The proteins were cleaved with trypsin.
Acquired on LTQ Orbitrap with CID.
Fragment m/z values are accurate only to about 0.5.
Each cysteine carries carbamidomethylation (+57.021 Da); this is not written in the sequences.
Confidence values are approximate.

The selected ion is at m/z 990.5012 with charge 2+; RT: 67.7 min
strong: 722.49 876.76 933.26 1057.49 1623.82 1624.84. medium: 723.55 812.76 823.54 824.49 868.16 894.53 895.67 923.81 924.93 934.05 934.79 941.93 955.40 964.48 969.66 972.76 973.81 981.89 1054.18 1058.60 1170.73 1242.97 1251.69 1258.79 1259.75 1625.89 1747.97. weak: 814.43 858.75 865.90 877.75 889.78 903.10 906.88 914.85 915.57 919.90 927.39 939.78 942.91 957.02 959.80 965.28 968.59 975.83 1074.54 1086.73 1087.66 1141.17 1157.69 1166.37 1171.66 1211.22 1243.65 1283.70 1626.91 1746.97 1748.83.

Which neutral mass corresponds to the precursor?
A neutral mass of 1978.988 Da follows from (m/z − 1.00728) × 2.

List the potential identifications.
DLKPENLLYATPFEDSK [99%]

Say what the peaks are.
m/z 722.49: y6
m/z 823.54: y7 +T
m/z 894.53: y8 +A
m/z 1057.49: y9 +Y
m/z 1170.73: y10 +L
m/z 1283.70: y11 +L
m/z 1623.82: y14 +PEN
m/z 812.76: y14^2+
m/z 876.76: y15^2+ +K
m/z 933.26: y16^2+ +L
m/z 1086.73: b9
m/z 1157.69: b10 +A
m/z 1258.79: b11 +T
m/z 1746.97: b15
m/z 981.89: precursor-18^2+
m/z 723.55: y6 iso1
m/z 824.49: y7 iso1
m/z 895.67: y8 iso1
m/z 1058.60: y9 iso1
m/z 1171.66: y10 iso1
m/z 1624.84: y14 iso1
m/z 1747.97: b15 iso1

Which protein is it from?
Calcium/calmodulin-dependent protein kinase type 1B (Pnck, Q9QYK9), residues 136 to 152.

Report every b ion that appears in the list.
b9, b10, b11 and b15.